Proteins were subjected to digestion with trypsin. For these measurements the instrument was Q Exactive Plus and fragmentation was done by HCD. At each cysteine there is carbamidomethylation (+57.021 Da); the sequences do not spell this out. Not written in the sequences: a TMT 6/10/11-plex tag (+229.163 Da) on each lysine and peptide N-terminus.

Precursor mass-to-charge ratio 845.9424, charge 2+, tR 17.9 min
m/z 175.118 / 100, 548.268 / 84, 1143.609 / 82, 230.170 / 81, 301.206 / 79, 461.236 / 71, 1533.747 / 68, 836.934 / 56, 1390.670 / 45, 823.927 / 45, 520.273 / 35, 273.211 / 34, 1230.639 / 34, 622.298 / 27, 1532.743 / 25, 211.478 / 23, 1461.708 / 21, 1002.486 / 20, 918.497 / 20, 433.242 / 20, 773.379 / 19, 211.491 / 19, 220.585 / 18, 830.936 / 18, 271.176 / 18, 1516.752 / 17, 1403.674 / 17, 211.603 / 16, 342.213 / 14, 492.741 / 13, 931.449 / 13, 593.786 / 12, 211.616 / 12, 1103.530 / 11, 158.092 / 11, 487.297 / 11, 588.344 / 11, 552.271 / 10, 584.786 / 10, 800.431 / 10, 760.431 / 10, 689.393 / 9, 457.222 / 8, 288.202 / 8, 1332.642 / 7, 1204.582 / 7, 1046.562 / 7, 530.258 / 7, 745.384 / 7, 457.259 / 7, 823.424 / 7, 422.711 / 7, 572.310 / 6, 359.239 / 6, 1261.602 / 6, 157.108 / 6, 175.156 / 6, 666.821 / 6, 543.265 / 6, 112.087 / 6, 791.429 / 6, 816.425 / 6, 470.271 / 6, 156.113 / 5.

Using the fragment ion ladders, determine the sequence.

For the precursor at m/z 845.9424 in charge state 2+, the neutral mass is 1689.870 Da.

For the y series, read from the C-terminus and start from water plus a proton (19.018):
y1 175.118: +156.100 = R
y2 288.202: +113.084 = L/I
y3 359.239: +71.037 = A
y ion 487.297: +128.058 = possibly Q, or A + G
y ion 588.344: +101.047 = T
y ion 689.393: +101.049 = T
y ion 760.431: +71.038 = A
y ion 918.497: +158.066 = possibly A + S, or G + T
y ion 1046.562: +128.065 = Q
y ion 1143.609: +97.047 = P
y ion 1230.639: +87.030 = S
y ion 1390.670: +160.031 = C(+57.02)
Subtract the last y ion from the whole peptide (MH+): 300.21 = A with the terminal +229.16

b-ion ladder, read starting at the N-terminus, from a single proton (1.007):
b1 301.206: +300.199 = A with the terminal +229.16
b2 461.236: +160.030 = C(+57.02)
b3 548.268: +87.032 = S
b5 773.379: +225.111 = possibly P + Q
b7 931.449: +158.070 = possibly A + S, or G + T
b8 1002.486: +71.037 = A
b9 1103.530: +101.044 = T
b10 1204.582: +101.052 = T
b11 1261.602: +57.020 = G
b12 1332.642: +71.040 = A
b13 1403.674: +71.032 = A
b14 1516.752: +113.078 = L/I
From the end of the b ladder to the whole peptide (MH+, less water): 156.11 = R

So far the sequence reads ACSPQ<158.070>ATTGAALR, with masses in place of the unread parts. L stands for leucine or isoleucine, which have the same mass.

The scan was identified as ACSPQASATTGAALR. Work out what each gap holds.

Gap 158.070 -> AS (158.069)
Peptide mass: 1689.867 Da (calculated).

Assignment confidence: very high, 99%
Annotated peaks:
112.09,imm R-17
157.11,y1-18
158.09,y1-17
175.12,y1
230.17,tag ion
271.18,y2-17
273.21,a1
288.20,y2
301.21,b1
342.21,y3-17
359.24,y3
433.24,a2
461.24,b2
470.27,y5-17
487.30,y5
520.27,a3
530.26,b3-18
548.27,b3
572.31,y12^2
588.34,y6
689.39,y7
745.38,a5
760.43,y8
773.38,b5
836.93,parent-18^2
918.50,y10
931.45,b7
1002.49,b8
1046.56,y11
1103.53,b9
1143.61,y12
1204.58,b10
1230.64,y13
1261.60,b11
1332.64,b12
1390.67,y14
1403.67,b13
1516.75,b14